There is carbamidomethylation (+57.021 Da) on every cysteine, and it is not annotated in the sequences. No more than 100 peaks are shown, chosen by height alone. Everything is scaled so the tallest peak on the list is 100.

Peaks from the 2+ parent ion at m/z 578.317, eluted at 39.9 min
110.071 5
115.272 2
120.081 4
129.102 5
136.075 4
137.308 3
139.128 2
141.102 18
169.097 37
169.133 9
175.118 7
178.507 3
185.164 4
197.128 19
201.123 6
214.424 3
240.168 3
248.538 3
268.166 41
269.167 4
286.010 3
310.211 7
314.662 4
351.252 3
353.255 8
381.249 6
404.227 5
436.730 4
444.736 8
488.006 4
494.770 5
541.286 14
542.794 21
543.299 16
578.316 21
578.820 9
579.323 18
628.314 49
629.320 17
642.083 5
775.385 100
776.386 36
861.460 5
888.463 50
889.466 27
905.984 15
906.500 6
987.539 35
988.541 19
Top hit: APVIFSHSAAR
Posterior probability: 0.99
Modifications: none
Theoretical neutral mass: 1154.6196 Da
Matched intensity: 85%
Observed mass: 1154.619 Da
Order taken from the database: S8-A10
Peaks accounted for:
m/z 110.071: imm(H)
m/z 120.081: imm(F)
m/z 141.102: a(2)
m/z 169.097: b(2)
m/z 169.133: int(PV-CO)
m/z 175.118: y(1)
m/z 197.128: int(PV)
m/z 240.168: a(3)
m/z 268.166: b(3)
m/z 269.167: b(3) iso1
m/z 310.211: int(PVI)
m/z 314.662: y(6)++
m/z 353.255: a(4)
m/z 381.249: b(4)
m/z 404.227: y(4)
m/z 444.736: y(8)++
m/z 541.286: y(5)
m/z 542.794: y(10)++
m/z 543.299: y(10)++ iso1
m/z 578.316: precursor++
m/z 578.820: precursor++ iso1
m/z 628.314: y(6)
m/z 629.320: y(6) iso1
m/z 775.385: y(7)
m/z 776.386: y(7) iso1
m/z 888.463: y(8)
m/z 889.466: y(8) iso1
m/z 987.539: y(9)
m/z 988.541: y(9) iso1

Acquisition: Sample origin: Homo sapiens. MS2 fragmentation method: HCD.